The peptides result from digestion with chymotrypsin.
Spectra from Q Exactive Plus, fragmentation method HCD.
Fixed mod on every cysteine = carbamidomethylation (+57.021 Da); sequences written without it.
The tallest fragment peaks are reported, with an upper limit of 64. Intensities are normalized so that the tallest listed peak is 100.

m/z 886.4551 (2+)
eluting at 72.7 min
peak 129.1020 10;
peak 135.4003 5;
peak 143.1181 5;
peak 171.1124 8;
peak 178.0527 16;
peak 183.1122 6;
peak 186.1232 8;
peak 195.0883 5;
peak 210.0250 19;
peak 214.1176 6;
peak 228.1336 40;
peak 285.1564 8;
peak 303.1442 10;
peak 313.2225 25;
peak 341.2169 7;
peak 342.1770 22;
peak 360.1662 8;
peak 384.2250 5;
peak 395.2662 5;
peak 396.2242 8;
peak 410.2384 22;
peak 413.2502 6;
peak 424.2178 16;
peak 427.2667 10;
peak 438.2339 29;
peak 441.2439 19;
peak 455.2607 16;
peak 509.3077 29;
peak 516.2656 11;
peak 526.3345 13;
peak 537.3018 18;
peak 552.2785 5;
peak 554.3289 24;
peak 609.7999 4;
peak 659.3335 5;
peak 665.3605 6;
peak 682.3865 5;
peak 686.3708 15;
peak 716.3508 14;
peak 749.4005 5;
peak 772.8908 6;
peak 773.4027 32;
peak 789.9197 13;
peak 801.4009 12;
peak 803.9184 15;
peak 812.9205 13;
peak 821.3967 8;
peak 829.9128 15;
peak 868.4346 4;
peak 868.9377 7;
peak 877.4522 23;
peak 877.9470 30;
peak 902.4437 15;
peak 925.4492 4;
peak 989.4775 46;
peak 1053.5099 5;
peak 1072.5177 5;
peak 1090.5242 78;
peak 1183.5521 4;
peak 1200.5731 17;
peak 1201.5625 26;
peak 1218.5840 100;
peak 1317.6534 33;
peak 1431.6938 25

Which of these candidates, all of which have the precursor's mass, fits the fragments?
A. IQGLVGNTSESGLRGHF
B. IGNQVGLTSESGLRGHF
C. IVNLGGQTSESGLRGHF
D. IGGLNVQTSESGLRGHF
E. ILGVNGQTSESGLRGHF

D, IGGLNVQTSESGLRGHF.

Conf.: high, 99%
Peak assignments: y2 +HF at 303.1442, y3 +G at 360.1662, y4 +R at 516.2656, y6 +GL at 686.3708, y7 +S at 773.4027, y8 +E at 902.4437, y9 +S at 989.4775, y10 +T at 1090.5242, y11 +Q at 1218.5840, y11^2 at 609.7999, y12 +V at 1317.6534, y12^2 at 659.3335, y13 +N at 1431.6938, y13^2 at 716.3508, y14^2 +L at 772.8908, y15^2 +G at 801.4009, y16^2 +G at 829.9128, b2 +IG at 171.1124, b3 +G at 228.1336, b4 +L at 341.2169, b5 +N at 455.2607, b6 +V at 554.3289, b7 +Q at 682.3865, b16^2 at 803.9184, y10-H2O at 1072.5177, y11-H2O at 1200.5731, y11-NH3 at 1201.5625, y16-NH3^2 at 821.3967, b5-NH3 at 438.2339, b6-NH3 at 537.3018, b7-NH3 at 665.3605, a2 at 143.1181, a4 at 313.2225, a5 at 427.2667, a6 at 526.3345, precursor-H2O^2 at 877.4522, precursor-NH3^2 at 877.9470, int(NV-CO) at 186.1232, int(GH) at 195.0883, int(NV) at 214.1176, int(GLN) at 285.1564, int(NVQ) at 342.1770, int(GLNV) at 384.2250